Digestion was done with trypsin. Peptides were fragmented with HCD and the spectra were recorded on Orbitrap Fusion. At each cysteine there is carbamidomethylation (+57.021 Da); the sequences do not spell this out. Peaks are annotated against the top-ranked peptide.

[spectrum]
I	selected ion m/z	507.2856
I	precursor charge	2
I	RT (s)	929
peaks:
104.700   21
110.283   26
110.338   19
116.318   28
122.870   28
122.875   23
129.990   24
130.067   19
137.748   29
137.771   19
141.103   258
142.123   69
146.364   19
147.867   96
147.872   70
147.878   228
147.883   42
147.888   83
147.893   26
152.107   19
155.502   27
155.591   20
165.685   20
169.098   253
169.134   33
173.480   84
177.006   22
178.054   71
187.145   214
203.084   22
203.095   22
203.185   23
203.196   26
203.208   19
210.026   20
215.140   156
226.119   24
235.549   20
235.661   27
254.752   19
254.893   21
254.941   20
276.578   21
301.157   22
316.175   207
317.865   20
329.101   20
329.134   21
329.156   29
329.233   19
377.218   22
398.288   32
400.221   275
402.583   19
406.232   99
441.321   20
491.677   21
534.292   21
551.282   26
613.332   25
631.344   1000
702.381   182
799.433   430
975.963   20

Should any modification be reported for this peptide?
The answer is no.

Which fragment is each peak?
{"y4+": 406.23, "y5+ +Q": 534.29, "y6+ +P": 631.34, "y6++": 316.18, "y7+ +A": 702.38, "y8+ +P": 799.43, "y8++": 400.22, "b2+ +LT": 215.14, "y6-H2O+": 613.33, "a2+": 187.15, "internal-PA-CO": 141.10, "internal-PA": 169.10, "internal-PQ": 226.12}

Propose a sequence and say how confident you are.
{"LTPAPQTGTK": "99%"}

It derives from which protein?
Protein HflK (DVU_0684, Q72E94), residues 366 to 375.

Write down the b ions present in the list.
b2.